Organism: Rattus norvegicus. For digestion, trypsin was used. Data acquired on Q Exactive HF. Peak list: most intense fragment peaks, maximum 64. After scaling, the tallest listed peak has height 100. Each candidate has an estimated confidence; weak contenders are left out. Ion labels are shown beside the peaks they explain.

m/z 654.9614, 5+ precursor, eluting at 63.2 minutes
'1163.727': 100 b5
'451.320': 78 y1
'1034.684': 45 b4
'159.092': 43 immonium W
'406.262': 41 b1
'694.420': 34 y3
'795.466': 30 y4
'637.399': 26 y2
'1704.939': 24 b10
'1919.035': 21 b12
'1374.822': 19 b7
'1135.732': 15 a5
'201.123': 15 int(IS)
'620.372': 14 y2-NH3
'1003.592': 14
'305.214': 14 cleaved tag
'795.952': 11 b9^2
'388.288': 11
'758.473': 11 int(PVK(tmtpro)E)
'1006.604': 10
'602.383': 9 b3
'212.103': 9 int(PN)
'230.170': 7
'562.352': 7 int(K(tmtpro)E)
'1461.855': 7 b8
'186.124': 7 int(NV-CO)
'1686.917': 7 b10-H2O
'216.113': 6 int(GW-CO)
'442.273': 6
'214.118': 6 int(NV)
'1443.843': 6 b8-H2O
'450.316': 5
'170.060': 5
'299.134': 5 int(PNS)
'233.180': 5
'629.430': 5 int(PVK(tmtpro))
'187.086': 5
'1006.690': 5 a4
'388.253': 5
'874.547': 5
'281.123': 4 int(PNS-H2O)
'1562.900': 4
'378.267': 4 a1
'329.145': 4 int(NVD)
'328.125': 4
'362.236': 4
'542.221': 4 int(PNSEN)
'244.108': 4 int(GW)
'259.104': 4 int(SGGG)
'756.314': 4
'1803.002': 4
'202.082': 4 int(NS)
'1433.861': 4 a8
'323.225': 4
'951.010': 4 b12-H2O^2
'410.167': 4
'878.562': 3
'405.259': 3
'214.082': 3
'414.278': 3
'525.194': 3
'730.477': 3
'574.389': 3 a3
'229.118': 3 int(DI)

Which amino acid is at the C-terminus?
Lysine, symbol K.

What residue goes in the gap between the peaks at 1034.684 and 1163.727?
Measured gap 129.043 versus residue mass 129.043: a match to glutamate (E).

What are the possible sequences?
(tmtpro)-TPVK(tmtpro)EPNSENVDISSGGGVTGWK(tmtpro)
Estimated confidence: very strong

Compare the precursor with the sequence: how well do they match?
Taking 654.9615 as the calculated m/z, the error equals -0.2 ppm.

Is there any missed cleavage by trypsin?
Missed sites: 1, after K4.

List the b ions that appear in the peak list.
b1, b3, b4, b5, b7, b8, b9, b10 and b12.